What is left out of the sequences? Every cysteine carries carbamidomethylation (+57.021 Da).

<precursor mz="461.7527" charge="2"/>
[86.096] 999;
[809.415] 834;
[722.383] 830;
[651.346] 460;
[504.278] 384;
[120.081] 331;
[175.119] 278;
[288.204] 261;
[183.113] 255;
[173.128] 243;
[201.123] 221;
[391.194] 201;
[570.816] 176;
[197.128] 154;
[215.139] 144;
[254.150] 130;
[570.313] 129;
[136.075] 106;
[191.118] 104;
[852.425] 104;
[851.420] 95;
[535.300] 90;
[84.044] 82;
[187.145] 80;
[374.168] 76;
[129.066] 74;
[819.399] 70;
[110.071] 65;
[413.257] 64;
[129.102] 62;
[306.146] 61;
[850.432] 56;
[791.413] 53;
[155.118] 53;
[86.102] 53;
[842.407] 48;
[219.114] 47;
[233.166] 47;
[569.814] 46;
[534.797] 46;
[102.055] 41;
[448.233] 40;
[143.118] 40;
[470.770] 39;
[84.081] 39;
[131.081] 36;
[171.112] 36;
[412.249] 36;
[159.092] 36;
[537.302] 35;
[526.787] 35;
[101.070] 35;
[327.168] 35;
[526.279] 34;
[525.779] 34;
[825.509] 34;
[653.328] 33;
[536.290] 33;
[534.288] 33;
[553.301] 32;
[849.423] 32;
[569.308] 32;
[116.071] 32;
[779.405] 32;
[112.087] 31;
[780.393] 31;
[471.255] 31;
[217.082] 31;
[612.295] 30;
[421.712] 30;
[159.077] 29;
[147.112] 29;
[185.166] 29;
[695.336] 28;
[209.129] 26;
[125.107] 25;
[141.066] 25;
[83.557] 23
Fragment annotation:
175.12: y1+
391.19: y3+
504.28: y4+
651.35: y5+
722.38: y6+
809.42: y7+
201.12: b2+
374.17: y3-NH3+
791.41: y7-H2O+
183.11: b2-H2O+
254.15: b3-H2O+
173.13: a2+
131.08: int SA-CO
141.07: int SA-H2O
159.08: int SA
191.12: int AF-CO
217.08: int SE
219.11: int AF
306.15: int SAF
84.04: Imm-E-H2O
86.10: Imm-L/I
102.06: Imm-E
112.09: Imm-R-NH3
120.08: Imm-F
Best match: LSAFLSER
Confidence: confident
Modifications: none
Theoretical neutral mass: 921.4920 Da
Precursor mass error: -1.2 ppm
Protein's organism: Toxoplasma gondii
Precursor neutral mass: 921.491 Da

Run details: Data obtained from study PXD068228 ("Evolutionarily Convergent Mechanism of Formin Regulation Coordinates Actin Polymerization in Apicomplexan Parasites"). The sample under study is from Toxoplasma gondii ME49. Experimental condition: strain: ME49; extract: in-gel tryptic digest. Digestion was done with trypsin. Instrument for these spectra: Orbitrap Eclipse.